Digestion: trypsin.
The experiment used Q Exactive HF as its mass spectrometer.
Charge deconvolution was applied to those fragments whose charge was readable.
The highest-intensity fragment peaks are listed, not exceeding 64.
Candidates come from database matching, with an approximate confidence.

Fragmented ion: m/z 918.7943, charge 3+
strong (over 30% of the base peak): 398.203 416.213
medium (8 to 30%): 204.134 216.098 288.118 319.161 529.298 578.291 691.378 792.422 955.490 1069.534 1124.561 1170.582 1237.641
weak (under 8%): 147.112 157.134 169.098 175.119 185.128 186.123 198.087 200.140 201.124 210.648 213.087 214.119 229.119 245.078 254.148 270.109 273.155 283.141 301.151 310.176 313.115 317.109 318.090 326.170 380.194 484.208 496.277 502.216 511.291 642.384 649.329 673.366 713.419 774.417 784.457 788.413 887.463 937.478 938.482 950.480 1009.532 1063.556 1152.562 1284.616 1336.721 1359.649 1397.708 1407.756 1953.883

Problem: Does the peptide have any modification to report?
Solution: Modifications to report: none.

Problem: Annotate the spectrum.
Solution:
y1 147.112
y2 204.134
y21++ 1124.561
b2 186.123
b3 273.155
b6 578.291
b7 691.378
b8 792.422
b9 955.490
b10 1069.534
b11 1170.582
b12 1284.616
b13 1397.708
y3-NH3 301.151
y4-NH3 398.203
y5-NH3 511.291
b2-NH3 169.098
b7-H2O 673.366
b8-H2O 774.417
b9-H2O 937.478
b11-H2O 1152.562
b18-H2O 1953.883

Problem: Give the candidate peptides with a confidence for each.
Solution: KGSFSALTYNTNIDEDNTAALLPNGK
Probability correct: 0.99
Close rivals: none

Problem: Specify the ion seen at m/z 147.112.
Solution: The ion y1 accounts for m/z 147.112: the last residue (K), charge 1+.

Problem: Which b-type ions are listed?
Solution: b2, b3, b6, b7, b8, b9, b10, b11, b12 and b13.